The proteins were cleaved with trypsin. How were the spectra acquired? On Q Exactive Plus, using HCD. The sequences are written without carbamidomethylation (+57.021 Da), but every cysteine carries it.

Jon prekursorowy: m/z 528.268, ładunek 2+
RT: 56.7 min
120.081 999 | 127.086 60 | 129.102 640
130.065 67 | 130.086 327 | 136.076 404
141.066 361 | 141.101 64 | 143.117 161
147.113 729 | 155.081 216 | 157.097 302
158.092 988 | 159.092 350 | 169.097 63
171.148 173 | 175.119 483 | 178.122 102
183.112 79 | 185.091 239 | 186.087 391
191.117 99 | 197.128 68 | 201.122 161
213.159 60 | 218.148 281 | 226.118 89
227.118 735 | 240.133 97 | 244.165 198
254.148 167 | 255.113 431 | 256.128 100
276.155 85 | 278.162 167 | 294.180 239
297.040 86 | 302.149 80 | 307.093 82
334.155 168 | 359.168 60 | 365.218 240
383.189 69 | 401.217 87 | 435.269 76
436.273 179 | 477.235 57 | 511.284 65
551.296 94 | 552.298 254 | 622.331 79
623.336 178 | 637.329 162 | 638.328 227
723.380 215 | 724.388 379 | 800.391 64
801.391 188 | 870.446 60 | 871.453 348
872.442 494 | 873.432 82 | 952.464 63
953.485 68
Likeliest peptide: NAFTAWFAK
Match probability: 99%
Competing matches: none close
Mods: none
Molecular formula: C52H70N12O12
Explained intensity: 40%
Bond coverage: 7 of 8
Explained peaks: 147.11 = y1+ +K, 218.15 = y2+ +A, 365.22 = y3+ +F, 551.30 = y4+ +W, 276.16 = y4++, 622.33 = y5+ +A, 723.38 = y6+ +T, 870.45 = y7+ +F, 186.09 = b2+ +NA, 129.10 = y1-H2O+, 130.09 = y1-NH3+, 201.12 = y2-NH3+, 158.09 = a2+, 359.17 = internal-TAW, 120.08 = immonium F, 159.09 = immonium W